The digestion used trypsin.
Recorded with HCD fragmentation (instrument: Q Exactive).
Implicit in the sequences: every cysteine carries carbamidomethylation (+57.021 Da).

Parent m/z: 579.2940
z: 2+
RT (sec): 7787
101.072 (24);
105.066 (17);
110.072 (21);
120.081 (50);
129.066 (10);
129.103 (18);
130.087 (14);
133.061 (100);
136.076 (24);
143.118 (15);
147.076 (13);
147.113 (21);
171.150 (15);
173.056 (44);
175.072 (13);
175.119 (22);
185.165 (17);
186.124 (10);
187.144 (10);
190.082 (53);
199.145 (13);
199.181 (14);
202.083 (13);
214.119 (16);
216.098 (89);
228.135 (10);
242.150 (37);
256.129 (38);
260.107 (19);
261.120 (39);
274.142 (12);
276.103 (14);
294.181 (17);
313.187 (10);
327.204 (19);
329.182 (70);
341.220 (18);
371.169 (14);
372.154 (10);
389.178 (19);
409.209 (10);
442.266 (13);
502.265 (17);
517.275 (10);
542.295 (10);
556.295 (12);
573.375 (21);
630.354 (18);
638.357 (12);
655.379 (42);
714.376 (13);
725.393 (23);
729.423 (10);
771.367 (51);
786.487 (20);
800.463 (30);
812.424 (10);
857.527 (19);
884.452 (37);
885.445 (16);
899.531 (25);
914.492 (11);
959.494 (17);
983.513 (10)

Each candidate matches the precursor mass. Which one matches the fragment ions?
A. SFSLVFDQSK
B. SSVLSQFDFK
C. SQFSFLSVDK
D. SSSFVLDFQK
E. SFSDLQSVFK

B, namely SSVLSQFDFK.

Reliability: 99%
Peak annotations: y1 (147.11) | y2 (294.18) | y3 (409.21) | y6 (771.37) | y7 (884.45) | y8 (983.51) | b2 (175.07) | b3 (274.14) | y1-H2O (129.10) | y1-NH3 (130.09) | b3-H2O (256.13) | a2 (147.08) | imm Q (101.07) | imm F (120.08)